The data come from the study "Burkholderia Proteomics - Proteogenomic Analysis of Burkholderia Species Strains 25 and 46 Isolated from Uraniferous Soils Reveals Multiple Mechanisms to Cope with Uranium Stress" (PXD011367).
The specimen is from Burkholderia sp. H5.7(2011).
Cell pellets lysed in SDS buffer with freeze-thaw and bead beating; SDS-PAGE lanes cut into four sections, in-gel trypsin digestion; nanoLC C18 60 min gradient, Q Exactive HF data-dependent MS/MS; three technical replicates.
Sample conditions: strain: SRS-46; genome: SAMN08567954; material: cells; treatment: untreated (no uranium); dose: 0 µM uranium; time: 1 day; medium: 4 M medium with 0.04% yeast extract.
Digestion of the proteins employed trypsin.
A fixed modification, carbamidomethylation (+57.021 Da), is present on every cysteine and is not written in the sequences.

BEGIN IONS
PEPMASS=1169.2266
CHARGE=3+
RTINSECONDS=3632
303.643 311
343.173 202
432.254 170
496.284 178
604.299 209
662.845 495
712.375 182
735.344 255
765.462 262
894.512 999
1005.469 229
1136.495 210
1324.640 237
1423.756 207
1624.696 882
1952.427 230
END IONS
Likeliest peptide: RADPVLLEPMMAVEVETPEDFMGNVMGDLSGR (good, 90%)
PTMs: none | Calculated mass: 3504.6397 Da | Error: +5.2 ppm | Cleavages seen: 11 of 31 | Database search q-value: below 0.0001 | Measured neutral mass: 3504.658 Da | Residues whose order the peaks leave open: R1-D3, P4-L7, M10-A12, E14-T17, P18-M22, G23-V25, G27-D28, L29-R32
Interpreted peaks: b8 = 894.512, y15 = 1624.696, b12 2+ = 662.845, b7 = 765.462, y7 = 735.344, y10 = 1005.469, y6 = 604.299, b13 = 1423.756, b3 = 343.173, b13 2+ = 712.375, b9 2+ = 496.284, y4 = 432.254